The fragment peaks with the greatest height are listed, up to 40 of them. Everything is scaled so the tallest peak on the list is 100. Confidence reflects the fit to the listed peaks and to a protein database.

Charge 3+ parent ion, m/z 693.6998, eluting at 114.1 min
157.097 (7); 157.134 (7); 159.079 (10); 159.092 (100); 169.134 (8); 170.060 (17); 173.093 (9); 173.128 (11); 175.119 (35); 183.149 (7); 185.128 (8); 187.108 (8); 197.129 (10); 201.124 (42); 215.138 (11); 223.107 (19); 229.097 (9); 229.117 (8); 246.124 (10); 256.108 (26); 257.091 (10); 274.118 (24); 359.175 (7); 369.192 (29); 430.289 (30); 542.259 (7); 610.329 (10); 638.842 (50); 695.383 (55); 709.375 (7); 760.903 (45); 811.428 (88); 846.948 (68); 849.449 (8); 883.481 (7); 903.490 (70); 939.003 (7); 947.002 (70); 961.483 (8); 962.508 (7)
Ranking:
#1 WSLATMIGGALGNYVDRVR | 0.99
Modified residues: none; Elemental formula: C92H147N27O26S; Calculated mass: 2078.0731 Da; Mass error: +2.1 ppm; Intensity explained: 83%; Bonds covered: 10 of 18; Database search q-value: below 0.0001; Protein: Lipoprotein signal peptidase (TaG, O87781); Residues the ladder does not order: G9-D16, R17-V18
Labelled peaks:
159.092  immonium W
811.428  y15^2
947.002  y18^2
903.490  y17^2
846.948  y16^2
695.383  y13^2
638.842  y12^2
760.903  y14^2
201.124  internal SL
175.119  y1
430.289  y3
369.192  b3-H2O
256.108  b2-H2O
274.118  b2
173.128  internal SL-CO
246.124  a2
610.329  y11^2
173.093  internal AT
185.128  internal LA
961.483  y8-NH3
359.175  internal MIGG
157.134  internal LA-CO

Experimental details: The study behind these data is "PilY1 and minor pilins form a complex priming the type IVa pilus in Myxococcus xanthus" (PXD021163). Derived from Myxococcus xanthus DK 1622. The sample: strain: DK1622 derivative. The digestion used trypsin. Instrument = Q Exactive.